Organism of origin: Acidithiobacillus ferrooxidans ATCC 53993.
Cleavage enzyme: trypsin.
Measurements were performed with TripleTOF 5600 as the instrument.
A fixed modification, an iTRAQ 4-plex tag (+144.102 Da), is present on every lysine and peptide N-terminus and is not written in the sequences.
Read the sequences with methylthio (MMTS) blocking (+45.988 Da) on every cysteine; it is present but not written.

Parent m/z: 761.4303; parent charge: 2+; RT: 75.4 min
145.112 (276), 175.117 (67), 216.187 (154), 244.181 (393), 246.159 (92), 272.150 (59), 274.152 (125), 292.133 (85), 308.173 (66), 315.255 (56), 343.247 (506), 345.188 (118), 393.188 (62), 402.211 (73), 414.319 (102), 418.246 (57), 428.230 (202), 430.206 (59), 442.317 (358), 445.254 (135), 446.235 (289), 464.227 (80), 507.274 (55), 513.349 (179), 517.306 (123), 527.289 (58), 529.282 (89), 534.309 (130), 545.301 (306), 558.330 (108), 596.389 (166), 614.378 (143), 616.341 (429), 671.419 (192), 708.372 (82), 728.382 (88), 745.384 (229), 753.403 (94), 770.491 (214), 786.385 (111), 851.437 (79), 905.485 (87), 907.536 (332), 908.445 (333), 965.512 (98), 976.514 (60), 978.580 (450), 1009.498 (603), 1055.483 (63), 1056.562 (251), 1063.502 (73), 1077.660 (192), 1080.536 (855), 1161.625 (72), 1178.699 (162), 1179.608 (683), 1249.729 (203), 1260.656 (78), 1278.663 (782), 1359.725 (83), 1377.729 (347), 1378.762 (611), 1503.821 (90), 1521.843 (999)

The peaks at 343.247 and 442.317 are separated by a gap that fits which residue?
Gap of 99.070 observed, consistent with residue mass 99.068 for valine (V).

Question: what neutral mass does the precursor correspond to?
1520.846 Da; that is (m/z − 1.00728) times 2.

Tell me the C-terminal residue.
R, arginine.

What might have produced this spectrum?
1. VVVATYQAVSGAGR (confident, 99%)

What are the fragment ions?
| m/z | ion |
|---|---|
| 175.117 | y1 |
| 216.187 | a1 |
| 244.181 | b1 |
| 315.255 | a2 |
| 343.247 | b2 |
| 414.319 | a3 |
| 430.206 | y5-17 |
| 442.317 | b3 |
| 513.349 | b4 |
| 529.282 | y6-17 |
| 596.389 | b5-18 |
| 728.382 | y8-17 |
| 745.384 | y8 |
| 908.445 | y9 |
| 1009.498 | y10 |
| 1063.502 | y11-17 |
| 1080.536 | y11 |
| 1179.608 | y12 |
| 1260.656 | y13-18 |
| 1278.663 | y13 |
| 1521.843 | precursor |

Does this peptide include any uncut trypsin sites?
It has none.

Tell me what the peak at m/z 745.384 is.
At m/z 745.384 the ion is y8, which denotes the last 8 residues (QAVSGAGR), charge 1+.

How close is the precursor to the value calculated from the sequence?
By calculation the m/z is 761.4289, which means an error of +1.8 ppm.